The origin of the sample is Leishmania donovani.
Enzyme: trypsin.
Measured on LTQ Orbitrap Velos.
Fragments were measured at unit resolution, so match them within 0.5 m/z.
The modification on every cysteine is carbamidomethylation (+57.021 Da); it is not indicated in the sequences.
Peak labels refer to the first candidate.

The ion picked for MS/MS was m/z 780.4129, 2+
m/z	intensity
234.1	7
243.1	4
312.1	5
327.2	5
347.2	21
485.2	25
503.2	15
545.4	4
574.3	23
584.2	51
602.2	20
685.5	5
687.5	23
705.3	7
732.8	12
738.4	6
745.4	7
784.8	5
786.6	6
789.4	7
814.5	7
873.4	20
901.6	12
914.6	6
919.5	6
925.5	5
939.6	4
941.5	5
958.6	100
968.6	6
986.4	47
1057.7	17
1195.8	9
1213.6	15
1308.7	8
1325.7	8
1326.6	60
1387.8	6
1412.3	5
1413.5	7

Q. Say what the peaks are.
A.
- y2, 234.1
- y3, 347.2
- b4-H2O, 485.2
- b4, 503.2
- y5, 574.3
- b5-H2O, 584.2
- b5, 602.2
- y6, 687.5
- y7, 786.6
- b8, 873.4
- y8, 901.6
- y9-NH3, 941.5
- y9, 958.6
- b9, 986.4
- y10, 1057.7
- b11, 1213.6
- b12-H2O, 1308.7
- b12, 1326.6

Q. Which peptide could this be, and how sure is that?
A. [+42.0106]-MQNSVGDVINLISK, probability 0.99

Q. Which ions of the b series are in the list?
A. b4, b5, b8, b9, b11 and b12.

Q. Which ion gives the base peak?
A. The peak at m/z 958.6 is assigned to y9, which represents the last 9 residues (GDVINLISK), charge 1+.

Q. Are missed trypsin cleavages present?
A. No missed cleavages.